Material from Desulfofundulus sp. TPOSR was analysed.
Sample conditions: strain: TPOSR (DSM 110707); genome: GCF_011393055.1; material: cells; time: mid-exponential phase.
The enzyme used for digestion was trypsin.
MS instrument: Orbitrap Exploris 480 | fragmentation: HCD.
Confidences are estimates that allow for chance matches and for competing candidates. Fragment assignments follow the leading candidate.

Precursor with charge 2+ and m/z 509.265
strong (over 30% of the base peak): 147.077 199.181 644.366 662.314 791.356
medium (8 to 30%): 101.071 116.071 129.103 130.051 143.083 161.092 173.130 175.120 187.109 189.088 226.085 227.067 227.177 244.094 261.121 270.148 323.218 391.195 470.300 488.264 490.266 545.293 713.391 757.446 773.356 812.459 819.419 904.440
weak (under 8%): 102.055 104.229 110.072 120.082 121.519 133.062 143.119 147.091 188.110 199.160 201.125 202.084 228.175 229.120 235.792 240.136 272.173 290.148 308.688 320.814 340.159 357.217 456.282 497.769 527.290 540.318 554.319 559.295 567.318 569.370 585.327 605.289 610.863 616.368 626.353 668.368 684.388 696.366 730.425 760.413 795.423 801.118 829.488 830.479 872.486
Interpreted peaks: y1 +R at 175.120 | y2 +D at 290.148 | y3 +T at 391.195 | y4 +V at 490.266 | y5 +D at 605.289 | y6 +G at 662.314 | y7 +E at 791.356 | y8 +I at 904.440 | b2 +LI at 227.177 | y7-H2O at 773.356 | a2 at 199.181 | immonium E at 102.055
Interpretation: LIEGDVTDR
Match probability: 99%
Modified residues: none
Elemental formula: C42H72N12O17
Explained intensity: 32%
Neutral mass: 1016.515 Da
Cleavage: one end was not made by the enzyme